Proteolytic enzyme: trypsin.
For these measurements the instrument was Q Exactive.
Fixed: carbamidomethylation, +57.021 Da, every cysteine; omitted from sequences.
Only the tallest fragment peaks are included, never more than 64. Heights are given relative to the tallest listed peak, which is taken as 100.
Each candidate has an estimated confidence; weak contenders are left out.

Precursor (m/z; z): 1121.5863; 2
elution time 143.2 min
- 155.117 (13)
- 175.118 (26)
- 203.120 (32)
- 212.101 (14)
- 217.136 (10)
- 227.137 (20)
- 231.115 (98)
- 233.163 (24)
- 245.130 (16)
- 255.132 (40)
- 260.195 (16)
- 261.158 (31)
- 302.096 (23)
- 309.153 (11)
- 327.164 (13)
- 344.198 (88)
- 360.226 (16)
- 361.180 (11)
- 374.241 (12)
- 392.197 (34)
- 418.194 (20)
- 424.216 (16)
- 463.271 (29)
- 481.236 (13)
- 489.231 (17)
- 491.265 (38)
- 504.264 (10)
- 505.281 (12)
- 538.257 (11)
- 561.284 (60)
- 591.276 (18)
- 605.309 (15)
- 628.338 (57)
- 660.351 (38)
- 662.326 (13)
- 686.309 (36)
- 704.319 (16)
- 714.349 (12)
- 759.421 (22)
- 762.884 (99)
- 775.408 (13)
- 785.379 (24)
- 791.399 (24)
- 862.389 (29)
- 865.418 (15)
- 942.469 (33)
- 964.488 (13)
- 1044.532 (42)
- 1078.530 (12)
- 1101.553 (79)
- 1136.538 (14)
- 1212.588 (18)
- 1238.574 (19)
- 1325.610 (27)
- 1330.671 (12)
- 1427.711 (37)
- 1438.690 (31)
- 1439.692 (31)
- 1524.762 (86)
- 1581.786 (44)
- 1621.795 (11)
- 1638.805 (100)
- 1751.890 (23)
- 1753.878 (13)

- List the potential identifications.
  1) VMLFIGGPPTQGPGMVVGDELK: 0.99

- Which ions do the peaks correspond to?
  203.120 → a2
212.101 → GGP internal
217.136 → ML-CO internal
231.115 → b2
233.163 → LF-CO internal
245.130 → ML internal
260.195 → y2
261.158 → LF internal
302.096 → GDE internal
309.153 → GGPP internal
327.164 → PTQ internal
344.198 → b3
374.241 → LFI internal
392.197 → MLF internal
424.216 → PPTQ internal
463.271 → a4
481.236 → PPTQG internal
491.265 → b4
504.264 → y4
505.281 → MLFI internal
538.257 → PTQGPG internal
561.284 → y5
660.351 → y6
759.421 → y7
762.884 → y15^2
791.399 → y16^2
1044.532 → y10
1101.553 → y11
1212.588 → y12-NH3
1427.711 → y14
1524.762 → y15
1581.786 → y16
1638.805 → y17
1751.890 → y18

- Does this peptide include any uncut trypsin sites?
  No missed cleavages.

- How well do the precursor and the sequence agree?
  The calculated value is m/z 1121.5842, and the resulting error is +1.9 ppm.

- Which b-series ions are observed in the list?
  b2, b3 and b4.

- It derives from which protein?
  Protein transport protein SEC23 (SEC23B, A0A671TXD4), residues 291 to 312.